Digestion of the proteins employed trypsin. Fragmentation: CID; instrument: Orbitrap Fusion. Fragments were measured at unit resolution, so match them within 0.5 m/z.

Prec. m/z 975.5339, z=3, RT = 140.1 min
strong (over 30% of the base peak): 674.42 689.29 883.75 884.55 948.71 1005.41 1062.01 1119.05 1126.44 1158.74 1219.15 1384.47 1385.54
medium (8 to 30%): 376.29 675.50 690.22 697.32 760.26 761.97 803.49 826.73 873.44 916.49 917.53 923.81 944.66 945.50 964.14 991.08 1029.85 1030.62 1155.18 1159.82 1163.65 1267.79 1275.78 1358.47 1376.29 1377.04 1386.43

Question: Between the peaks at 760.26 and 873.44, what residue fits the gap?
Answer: Taking the difference yields 113.18, in agreement with leucine or isoleucine (L/I), residue mass 113.08.

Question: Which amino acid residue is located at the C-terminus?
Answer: Lysine (K).

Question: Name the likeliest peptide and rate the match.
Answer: (+229.16)-AWSDAIYK(+229.16)EEDELLEGQIK(+229.16) (confidence 99%)

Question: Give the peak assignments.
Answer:
| m/z | ion |
|---|---|
| 376.29 | y1 |
| 674.42 | y4 |
| 803.49 | y5 |
| 916.49 | y6 |
| 1158.74 | y8 |
| 945.50 | y12^2 |
| 1119.05 | y15^2 |
| 689.29 | b4 |
| 760.26 | b5 |
| 873.44 | b6 |
| 697.32 | b8^2 |
| 761.97 | b9^2 |
| 826.73 | b10^2 |
| 883.75 | b11^2 |
| 948.71 | b12^2 |
| 1005.41 | b13^2 |
| 1062.01 | b14^2 |
| 1126.44 | b15^2 |
| 675.50 | y4 M+1 |
| 690.22 | b4 M+1 |
| 917.53 | y6 M+1 |
| 1159.82 | y8 M+1 |

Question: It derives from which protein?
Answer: Cell surface protein (PAPYR_6974, A0ABQ8UHX6), residues 531 to 549.